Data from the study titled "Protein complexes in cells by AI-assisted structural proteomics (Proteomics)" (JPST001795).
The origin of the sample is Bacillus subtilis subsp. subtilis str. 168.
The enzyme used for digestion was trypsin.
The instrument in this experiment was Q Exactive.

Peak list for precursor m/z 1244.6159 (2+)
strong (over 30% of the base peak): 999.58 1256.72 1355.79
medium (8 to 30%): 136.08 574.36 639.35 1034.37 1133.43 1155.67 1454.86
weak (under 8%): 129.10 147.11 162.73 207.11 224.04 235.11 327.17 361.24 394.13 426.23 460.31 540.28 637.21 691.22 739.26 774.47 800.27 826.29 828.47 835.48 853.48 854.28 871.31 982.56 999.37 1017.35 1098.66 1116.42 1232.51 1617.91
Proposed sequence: AYYDDENYVVTGVPQTVNVTIK (99%)
PTMs: none
Monoisotopic mass: 2487.2169 Da
Explained intensity: 92%
Backbone bonds with an ion: 13 of 21
From protein: CdaA regulatory protein CdaR (cdaR, O34659)
Position in protein: 59-80
Neutral mass: 2487.217 Da
Order not fixed by the main ion series: A1-Y2, Y3-N7, P14-Q15, T16-V17, T20-I21
Annotation: y_1+ = 147.11 | y_3+ = 361.24 | y_4+ = 460.31 | y_5+ = 574.36 | y_7+ = 774.47 | y_9+ = 999.58 | y_10+ = 1098.66 | y_11+ = 1155.67 | y_12+ = 1256.72 | y_13+ = 1355.79 | y_14+ = 1454.86 | y_15+ = 1617.91 | b_2+ = 235.11 | b_7+ = 871.31 | b_8+ = 1034.37 | b_9+ = 1133.43 | b_10+ = 1232.51 | y_1-H2O+ = 129.10 | y_9-NH3+ = 982.56 | b_6-H2O+ = 739.26 | b_7-NH3+ = 854.28 | b_8-NH3+ = 1017.35 | b_9-NH3+ = 1116.42 | a_2+ = 207.11 | internal PQT = 327.17 | internal YDD = 394.13 | internal VPQT = 426.23 | internal PQTVN = 540.28 | internal PQTVNV = 639.35 | Y immonium = 136.08